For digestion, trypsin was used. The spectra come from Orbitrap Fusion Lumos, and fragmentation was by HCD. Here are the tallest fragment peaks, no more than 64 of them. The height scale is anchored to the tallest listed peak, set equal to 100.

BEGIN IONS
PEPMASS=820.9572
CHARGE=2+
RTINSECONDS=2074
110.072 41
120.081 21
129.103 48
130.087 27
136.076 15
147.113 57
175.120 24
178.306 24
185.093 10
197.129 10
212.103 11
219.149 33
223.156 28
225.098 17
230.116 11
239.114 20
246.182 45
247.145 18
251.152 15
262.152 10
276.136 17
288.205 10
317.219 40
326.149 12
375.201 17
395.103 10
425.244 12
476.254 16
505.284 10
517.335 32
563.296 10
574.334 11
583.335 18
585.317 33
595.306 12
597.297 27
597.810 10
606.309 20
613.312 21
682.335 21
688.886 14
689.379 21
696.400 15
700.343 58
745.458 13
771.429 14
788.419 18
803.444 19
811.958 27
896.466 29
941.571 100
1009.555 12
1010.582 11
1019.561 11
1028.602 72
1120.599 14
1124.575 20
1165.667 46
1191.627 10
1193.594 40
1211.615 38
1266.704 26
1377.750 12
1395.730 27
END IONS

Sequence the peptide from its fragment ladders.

The precursor ion at m/z 820.9572 carries charge 2+, so its neutral mass is 1639.900 Da.

The y series is read from the C-terminus and starts from water plus a proton (19.018):
y1 147.113: +128.095 = K
y2 246.182: +99.069 = V
y3 317.219: +71.037 = A
y5 517.335: +200.116 = a gap, perhaps L/I + S, or T + V
y7 745.458: +228.123 = a gap, perhaps D + L/I, or E + V
y9 941.571: +196.113 = a gap, perhaps P + V
y10 1028.602: +87.031 = S
y11 1165.667: +137.065 = H
y12 1266.704: +101.037 = T
Intact peptide (MH+) less the final y ion: 374.20 = an unresolved gap

Series: b; read from: N-terminus; start: a proton (1.007):
b2 247.145: +246.138 = a gap, perhaps F + V
b3 375.201: +128.056 = Q
b4 476.254: +101.053 = T
b5 613.312: +137.058 = H
b6 700.343: +87.031 = S
b8 896.466: +196.123 = a gap, perhaps P + V
b9 1009.555: +113.089 = L/I
b10 1124.575: +115.020 = D
b11 1211.615: +87.040 = S
b13 1395.730: +184.115 = a gap, perhaps A + L/I
Spacing between the final b ion and MH+ minus water: 227.17 = a gap, perhaps K + V

From b 1211.615, y 317.219 and the neutral mass: 113.08 = L/I

Putting the steps together: [gap 246.138]QTHS[gap 196.123]LDSLAVK. This is not a full sequence. Read L as L or I.

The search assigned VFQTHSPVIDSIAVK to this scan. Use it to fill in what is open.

246.138 = VF (calculated 246.137)
196.123 = PV (calculated 196.121)
The whole peptide comes to 1639.893 Da, against 1639.900 measured.

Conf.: high, 99%
Ions assigned: 941.571 [y9] | 1028.602 [y10] | 700.343 [b6] | 147.113 [y1] | 129.103 [y1-H2O] | 1165.667 [y11] | 246.182 [y2] | 110.072 [imm. H] | 317.219 [y3] | 1193.594 [b11-H2O] | 1211.615 [b11] | 585.317 [a5] | 219.149 [a2] | 517.335 [y5] | 896.466 [b8] | 597.297 [b11-H2O²⁺] | 130.087 [y1-NH3] | 1395.730 [b13] | 811.958 [parent-H2O²⁺] | 1266.704 [y12] | 120.081 [imm. F] | 689.379 [y13-NH3²⁺] | 613.312 [b5] | 682.335 [b6-H2O] | 239.114 [TH internal] | 606.309 [b11²⁺] | 1124.575 [b10] | 583.335 [y11²⁺] | 247.145 [b2] | 225.098 [HS internal] | 375.201 [b3] | 276.136 [FQ internal] | 476.254 [b4] | 771.429 [y14²⁺] | 688.886 [y13-H2O²⁺] | 745.458 [y7] | 1009.555 [b9] | 425.244 [PVID internal] | 595.306 [b5-H2O] | 326.149 [THS internal] | 1377.750 [y13-NH3] | 212.103 [QT-H2O internal] | 1010.582 [y10-H2O] | 574.334 [y11-H2O²⁺] | 230.116 [QT internal] | 505.284 [b9²⁺] | 185.093 [SP internal] | 197.129 [PV internal]